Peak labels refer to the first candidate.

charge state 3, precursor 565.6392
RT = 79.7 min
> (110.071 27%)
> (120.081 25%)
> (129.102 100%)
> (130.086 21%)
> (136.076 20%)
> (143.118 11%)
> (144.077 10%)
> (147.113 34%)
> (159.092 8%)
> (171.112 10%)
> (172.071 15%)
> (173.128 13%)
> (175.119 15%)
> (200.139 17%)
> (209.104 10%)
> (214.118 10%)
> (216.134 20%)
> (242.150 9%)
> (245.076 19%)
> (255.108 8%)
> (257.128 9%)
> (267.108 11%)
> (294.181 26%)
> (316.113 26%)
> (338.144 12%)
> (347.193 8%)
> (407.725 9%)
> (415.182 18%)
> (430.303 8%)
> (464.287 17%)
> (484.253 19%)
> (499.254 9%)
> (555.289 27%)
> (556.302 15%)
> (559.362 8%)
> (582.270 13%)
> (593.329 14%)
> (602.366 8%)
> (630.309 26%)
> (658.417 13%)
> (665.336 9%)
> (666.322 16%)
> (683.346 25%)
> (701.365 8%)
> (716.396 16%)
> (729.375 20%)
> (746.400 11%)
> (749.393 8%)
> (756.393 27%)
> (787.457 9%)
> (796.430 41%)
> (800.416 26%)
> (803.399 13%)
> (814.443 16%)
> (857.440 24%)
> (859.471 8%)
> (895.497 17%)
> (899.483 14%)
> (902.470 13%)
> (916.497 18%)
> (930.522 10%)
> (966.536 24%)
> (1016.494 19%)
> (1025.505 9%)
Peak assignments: 147.113 y1 +K; 347.193 y3 +Q(+0.98)A; 484.253 y4 +H; 555.289 y5 +A; 683.346 y6 +Q; 796.430 y7 +L; 895.497 y8 +V; 966.536 y9 +A; 216.134 b2 +SK; 630.309 b6; 729.375 b7 +V; 800.416 b8 +A; 899.483 b9 +V; 129.102 y1-H2O; 130.086 y1-NH3; 200.139 y2-H2O; 666.322 y6-NH3; 242.150 int. AVA; 316.113 int. DEA; 338.144 int. AHQ(+0.98); 415.182 int. VDEA; 110.071 immonium H
Putative IDs:
1. SKVDEAVAVLQAHQ(+0.98)AK	98%
Mods: deamidation on Q14 | Elemental formula: C73H123N21O25 | Matched intensity: 50% | Cleavages seen: 10 of 15 | From protein: Polyadenylate-binding protein 1 (Pabpc1, P29341) | Residues: 605-620 | Residues whose order the peaks leave open: S1-K2, V3-A6, Q14-A15

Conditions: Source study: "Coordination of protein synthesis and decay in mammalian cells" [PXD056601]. Sample species: Mus musculus. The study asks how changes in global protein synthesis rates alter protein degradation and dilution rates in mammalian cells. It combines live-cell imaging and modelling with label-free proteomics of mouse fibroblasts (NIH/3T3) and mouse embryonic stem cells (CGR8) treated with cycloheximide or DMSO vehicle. enzyme=trypsin. The instrument was Orbitrap Exploris 480, and the fragmentation method was HCD.